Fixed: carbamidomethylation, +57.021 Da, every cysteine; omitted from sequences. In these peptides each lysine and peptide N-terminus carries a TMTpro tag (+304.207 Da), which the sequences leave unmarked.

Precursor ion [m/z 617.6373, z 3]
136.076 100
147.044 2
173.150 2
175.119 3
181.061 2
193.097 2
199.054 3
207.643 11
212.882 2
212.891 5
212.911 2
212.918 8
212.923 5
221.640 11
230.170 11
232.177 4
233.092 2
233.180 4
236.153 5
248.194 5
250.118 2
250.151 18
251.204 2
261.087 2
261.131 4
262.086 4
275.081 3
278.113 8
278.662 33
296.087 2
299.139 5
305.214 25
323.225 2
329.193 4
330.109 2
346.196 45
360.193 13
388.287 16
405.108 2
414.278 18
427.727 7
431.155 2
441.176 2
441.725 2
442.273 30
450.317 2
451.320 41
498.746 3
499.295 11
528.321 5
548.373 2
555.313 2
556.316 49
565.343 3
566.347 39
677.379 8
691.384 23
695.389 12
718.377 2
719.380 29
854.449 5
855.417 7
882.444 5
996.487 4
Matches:
1. HGGYYNCEDK	99%
Modifications: only the fixed ones; Molecular formula: C68[13C]14H121N17[15N]4O25S; Taxon: Rattus norvegicus; Neutral mass: 1849.890 Da; Order taken from the database: none
Matched peaks: 136.076 (imm(Y)), 221.640 (b1++), 250.118 (int(YN-CO)), 250.151 (b2++), 275.081 (int(NC)), 278.113 (int(YN)), 278.662 (b3++), 305.214 (intact tag), 360.193 (b4++), 405.108 (int(CED)), 414.278 (a1), 441.176 (int(YYN)), 441.725 (b5++), 442.273 (b1), 451.320 (y1), 498.746 (b6++), 499.295 (b2), 528.321 (a3), 556.316 (b3), 566.347 (y2), 677.379 (y3-H2O), 691.384 (a4), 695.389 (y3), 719.380 (b4), 854.449 (a5), 855.417 (y4), 882.444 (b5), 996.487 (b6)

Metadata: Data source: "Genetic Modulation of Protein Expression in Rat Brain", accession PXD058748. The biological source of the sample is Rattus norvegicus. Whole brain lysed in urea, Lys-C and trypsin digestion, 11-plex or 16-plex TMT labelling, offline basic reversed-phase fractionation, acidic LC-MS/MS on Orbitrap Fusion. The sample: material: whole brain. The protease here was trypsin. Acquisition details: instrument Orbitrap Fusion, fragmentation HCD.